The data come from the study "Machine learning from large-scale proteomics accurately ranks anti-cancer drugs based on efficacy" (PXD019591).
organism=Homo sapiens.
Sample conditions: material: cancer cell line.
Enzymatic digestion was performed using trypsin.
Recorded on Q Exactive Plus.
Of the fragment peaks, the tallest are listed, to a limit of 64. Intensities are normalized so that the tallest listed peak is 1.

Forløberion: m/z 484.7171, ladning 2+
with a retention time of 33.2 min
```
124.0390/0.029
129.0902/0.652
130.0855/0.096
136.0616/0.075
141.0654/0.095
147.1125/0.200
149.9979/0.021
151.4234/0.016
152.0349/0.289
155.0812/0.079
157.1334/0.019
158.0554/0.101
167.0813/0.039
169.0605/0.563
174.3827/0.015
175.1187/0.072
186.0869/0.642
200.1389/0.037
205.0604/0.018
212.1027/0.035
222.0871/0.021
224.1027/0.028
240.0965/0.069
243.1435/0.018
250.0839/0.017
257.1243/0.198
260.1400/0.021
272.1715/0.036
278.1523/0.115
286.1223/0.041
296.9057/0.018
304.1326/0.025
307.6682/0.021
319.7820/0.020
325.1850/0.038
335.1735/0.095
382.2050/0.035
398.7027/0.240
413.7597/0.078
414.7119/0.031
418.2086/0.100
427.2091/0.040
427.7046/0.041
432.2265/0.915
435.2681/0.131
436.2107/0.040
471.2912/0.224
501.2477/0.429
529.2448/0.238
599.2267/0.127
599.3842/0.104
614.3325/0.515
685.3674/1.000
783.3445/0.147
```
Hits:
* GQAIS(ph)PGMK (0.99)
Mods: phosphorylation on S5
Elemental formula: C37H66N11O15PS
Precursor mass error: -0.2 ppm
Explained intensity: 63%
Neutral mass: 967.420 Da
Order not shown by the fragments: G1-Q2
Peak identities:
```
124.0390/0.029 (?)
129.0902/0.652 (?)
130.0855/0.096 (y1-NH3)
136.0616/0.075 (?)
141.0654/0.095 (?)
147.1125/0.200 (y1)
149.9979/0.021 (?)
151.4234/0.016 (?)
152.0349/0.289 (?)
155.0812/0.079 (int. PG)
157.1334/0.019 (?)
158.0554/0.101 (?)
167.0813/0.039 (?)
169.0605/0.563 (b2-NH3)
174.3827/0.015 (?)
175.1187/0.072 (?)
186.0869/0.642 (b2)
200.1389/0.037 (?)
205.0604/0.018 (?)
212.1027/0.035 (?)
222.0871/0.021 (?)
224.1027/0.028 (?)
240.0965/0.069 (b3-NH3)
243.1435/0.018 (?)
250.0839/0.017 (?)
257.1243/0.198 (b3)
260.1400/0.021 (y2-H2O)
272.1715/0.036 (?)
278.1523/0.115 (y2)
286.1223/0.041 (int. PGM)
296.9057/0.018 (?)
304.1326/0.025 (?)
307.6682/0.021 (y6-H3PO4²⁺)
319.7820/0.020 (?)
325.1850/0.038 (?)
335.1735/0.095 (y3)
382.2050/0.035 (?)
398.7027/0.240 (?)
413.7597/0.078 (?)
414.7119/0.031 (?)
418.2086/0.100 (?)
427.2091/0.040 (?)
427.7046/0.041 (?)
432.2265/0.915 (y4)
435.2681/0.131 (?)
436.2107/0.040 (?)
471.2912/0.224 (?)
501.2477/0.429 (y5-H3PO4)
529.2448/0.238 (?)
599.2267/0.127 (y5)
599.3842/0.104 (?)
614.3325/0.515 (y6-H3PO4)
685.3674/1.000 (y7-H3PO4)
783.3445/0.147 (y7)
```